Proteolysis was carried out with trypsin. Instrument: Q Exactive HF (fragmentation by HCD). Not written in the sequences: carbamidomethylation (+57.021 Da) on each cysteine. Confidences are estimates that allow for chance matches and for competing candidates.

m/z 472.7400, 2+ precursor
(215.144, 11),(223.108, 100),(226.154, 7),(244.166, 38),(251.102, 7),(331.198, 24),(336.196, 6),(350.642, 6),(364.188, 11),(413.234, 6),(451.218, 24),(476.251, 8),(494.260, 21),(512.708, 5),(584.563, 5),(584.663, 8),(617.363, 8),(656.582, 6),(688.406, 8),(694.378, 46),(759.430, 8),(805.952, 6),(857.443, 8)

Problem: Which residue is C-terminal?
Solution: Lysine, written K.

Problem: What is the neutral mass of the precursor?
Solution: First m/z − 1.00728, then × 2: 943.465 Da.

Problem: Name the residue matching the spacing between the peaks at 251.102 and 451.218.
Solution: The difference is 200.116, which corresponds to lysine (K) with lactylation, residue mass 200.116.

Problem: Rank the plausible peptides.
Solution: SYK(+72.02)YSPK - 90%

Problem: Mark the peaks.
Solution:
mz,ion
223.108,a2+
226.154,y2-H2O+
244.166,y2+
251.102,b2+
331.198,y3+
364.188,internal-YK(+72.02)
451.218,b3+
476.251,y4-H2O+
494.260,y4+
694.378,y5+
857.443,y6+

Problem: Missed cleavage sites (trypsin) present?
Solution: The peptide contains none.

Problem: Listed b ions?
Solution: b2 and b3.

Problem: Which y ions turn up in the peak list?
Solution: y2, y3, y4, y5 and y6.

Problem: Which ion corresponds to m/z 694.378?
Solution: Ion: y5+. m/z: 694.378. Corresponds to the last 5 residues (KYSPK), charge 1+.